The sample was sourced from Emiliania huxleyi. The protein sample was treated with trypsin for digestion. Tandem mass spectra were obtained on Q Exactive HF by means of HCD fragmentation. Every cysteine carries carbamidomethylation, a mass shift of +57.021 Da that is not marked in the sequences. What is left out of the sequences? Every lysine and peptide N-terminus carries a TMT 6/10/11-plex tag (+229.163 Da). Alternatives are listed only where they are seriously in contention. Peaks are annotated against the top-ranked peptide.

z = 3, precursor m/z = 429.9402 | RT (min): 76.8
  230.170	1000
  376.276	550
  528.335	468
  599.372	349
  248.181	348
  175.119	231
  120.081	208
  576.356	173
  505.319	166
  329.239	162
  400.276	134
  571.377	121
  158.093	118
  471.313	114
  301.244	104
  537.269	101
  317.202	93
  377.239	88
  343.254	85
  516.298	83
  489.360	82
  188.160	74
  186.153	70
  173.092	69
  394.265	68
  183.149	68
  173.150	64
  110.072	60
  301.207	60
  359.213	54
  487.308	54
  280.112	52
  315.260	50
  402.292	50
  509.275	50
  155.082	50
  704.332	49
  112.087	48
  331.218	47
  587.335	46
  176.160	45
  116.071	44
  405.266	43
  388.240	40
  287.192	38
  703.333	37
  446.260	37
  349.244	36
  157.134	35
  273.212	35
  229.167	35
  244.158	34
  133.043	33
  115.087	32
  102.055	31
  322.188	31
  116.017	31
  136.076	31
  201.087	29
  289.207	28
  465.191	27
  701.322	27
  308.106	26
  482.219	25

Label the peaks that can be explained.
376.276 = y1, 505.319 = y2, 576.356 = y3, 329.239 = b1, 400.276 = b2, 471.313 = b3, 528.335 = b4, 599.372 = b5, 487.308 = y2-H2O, 244.158 = y2-H2O²⁺, 301.244 = a1, 571.377 = a5, 102.055 = immonium E, 230.170 = cleaved tag

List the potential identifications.
1) VAAGAIAEK [very strong]